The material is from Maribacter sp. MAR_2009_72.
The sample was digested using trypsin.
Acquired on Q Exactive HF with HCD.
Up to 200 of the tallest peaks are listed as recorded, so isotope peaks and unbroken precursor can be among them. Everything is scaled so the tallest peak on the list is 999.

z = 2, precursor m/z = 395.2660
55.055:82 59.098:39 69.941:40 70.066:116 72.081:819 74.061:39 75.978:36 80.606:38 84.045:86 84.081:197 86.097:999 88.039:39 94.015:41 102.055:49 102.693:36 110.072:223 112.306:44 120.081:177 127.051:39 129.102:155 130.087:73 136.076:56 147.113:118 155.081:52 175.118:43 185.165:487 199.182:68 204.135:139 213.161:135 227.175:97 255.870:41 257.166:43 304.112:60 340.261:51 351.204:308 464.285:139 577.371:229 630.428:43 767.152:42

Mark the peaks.
mz,ion
147.11,y1
204.14,y2
351.20,y3
464.29,y4
577.37,y5
213.16,b2
129.10,y1-H2O
130.09,y1-NH3
185.17,a2
199.18,int(LL-CO)
227.18,int(LL)
340.26,int(LLL)
72.08,immonium V
84.08,immonium K-NH3
86.10,immonium L/I
120.08,immonium F

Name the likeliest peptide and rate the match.
- VLLLFGK [95%]
- VLLIFGK [5%]
I/L variants: identical fragment masses.

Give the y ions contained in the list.
y1, y2, y3, y4 and y5.

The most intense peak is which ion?
mz=86.097; ion=immonium L/I; description=the immonium ion of leucine or isoleucine

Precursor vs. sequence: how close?
theoretical_mz=395.2653; error=+1.8 ppm.